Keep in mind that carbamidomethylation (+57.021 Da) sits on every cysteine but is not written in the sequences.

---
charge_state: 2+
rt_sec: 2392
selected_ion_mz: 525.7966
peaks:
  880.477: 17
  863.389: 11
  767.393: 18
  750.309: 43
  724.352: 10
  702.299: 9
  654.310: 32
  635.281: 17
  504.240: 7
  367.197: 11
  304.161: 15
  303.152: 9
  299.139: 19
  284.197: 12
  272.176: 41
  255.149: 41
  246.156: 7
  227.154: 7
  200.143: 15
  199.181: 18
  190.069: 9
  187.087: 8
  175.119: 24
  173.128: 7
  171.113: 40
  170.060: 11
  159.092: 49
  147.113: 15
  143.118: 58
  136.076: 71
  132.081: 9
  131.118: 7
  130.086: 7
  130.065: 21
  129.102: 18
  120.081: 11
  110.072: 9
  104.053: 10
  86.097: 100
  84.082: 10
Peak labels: Imm-K-NH3 = 84.082; Imm-L/I = 86.097; y1-H2O = 129.102; y1-NH3 = 130.086; Imm-Y = 136.076; a2 = 143.118; y1 = 147.113; b2 = 171.113; b3 = 284.197; y3 = 367.197; y6 = 654.310; y7 = 767.393; y8 = 880.477
Peptide matches:
1. AVLISAEGYK, secure, 99%
Modified residues: none
Elemental formula: C48H79N11O15
Precursor mass error: +2.8 ppm
Bond coverage: 5 of 9
From protein: Penicillin-binding protein 1A (MXAN_5911, Q1CZX5)
Position in protein: 144-153
Species: Myxococcus xanthus
Precursor neutral mass: 1049.579 Da
Residues the ladder does not order: A1-V2, S5-E7, G8-Y9

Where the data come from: Biological source: Myxococcus xanthus DK 1622. Sample conditions: strain: DK1622 derivative. The enzyme used for digestion was trypsin. The instrument was Q Exactive.